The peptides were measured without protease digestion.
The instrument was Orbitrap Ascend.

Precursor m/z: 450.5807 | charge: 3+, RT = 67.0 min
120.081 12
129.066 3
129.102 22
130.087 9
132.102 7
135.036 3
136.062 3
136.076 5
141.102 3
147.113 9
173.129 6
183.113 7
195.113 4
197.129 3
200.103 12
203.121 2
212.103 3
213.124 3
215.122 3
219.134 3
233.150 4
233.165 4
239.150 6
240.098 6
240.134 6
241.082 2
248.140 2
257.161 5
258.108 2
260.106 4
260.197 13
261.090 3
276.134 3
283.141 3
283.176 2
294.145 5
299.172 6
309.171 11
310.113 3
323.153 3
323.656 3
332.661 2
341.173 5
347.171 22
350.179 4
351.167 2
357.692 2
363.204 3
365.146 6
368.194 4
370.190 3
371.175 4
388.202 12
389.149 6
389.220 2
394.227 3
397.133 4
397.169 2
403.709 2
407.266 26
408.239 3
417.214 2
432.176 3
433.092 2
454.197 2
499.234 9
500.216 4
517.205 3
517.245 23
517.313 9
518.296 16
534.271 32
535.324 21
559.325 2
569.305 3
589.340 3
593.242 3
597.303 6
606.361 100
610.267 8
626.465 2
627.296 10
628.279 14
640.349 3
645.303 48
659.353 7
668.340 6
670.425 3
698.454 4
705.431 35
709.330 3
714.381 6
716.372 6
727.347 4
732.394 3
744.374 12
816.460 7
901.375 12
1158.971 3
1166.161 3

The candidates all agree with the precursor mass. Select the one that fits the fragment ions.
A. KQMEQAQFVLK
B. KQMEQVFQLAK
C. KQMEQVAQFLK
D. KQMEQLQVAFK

C fits best.

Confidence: 0.99
Matched peaks: 120.081 is b2-H2O++ | 129.102 is y1-H2O | 130.087 is y1-NH3 | 147.113 is y1 | 200.103 is int. AQ | 239.150 is b2-H2O | 240.098 is int. EQ-H2O | 240.134 is b2-NH3 | 248.140 is int. QF-CO | 257.161 is b2 | 258.108 is int. EQ | 260.106 is int. QM | 260.197 is y2 | 261.090 is int. ME | 276.134 is int. QF | 299.172 is int. QVA | 323.153 is b5++ | 347.171 is int. AQF | 370.190 is b3-H2O | 371.175 is b3-NH3 | 388.202 is b3 | 389.149 is int. QME | 389.220 is int. QFL | 407.266 is y3 | 499.234 is b4-H2O | 500.216 is b4-NH3 | 517.205 is int. QMEQ | 517.245 is b4 | 517.313 is y4-H2O | 518.296 is y4-NH3 | 535.324 is y4 | 589.340 is y5-NH3 | 606.361 is y5 | 627.296 is b5-H2O | 628.279 is b5-NH3 | 645.303 is b5 | 705.431 is y6 | 716.372 is a6 | 727.347 is b6-NH3 | 744.374 is b6 | 816.460 is y7-NH3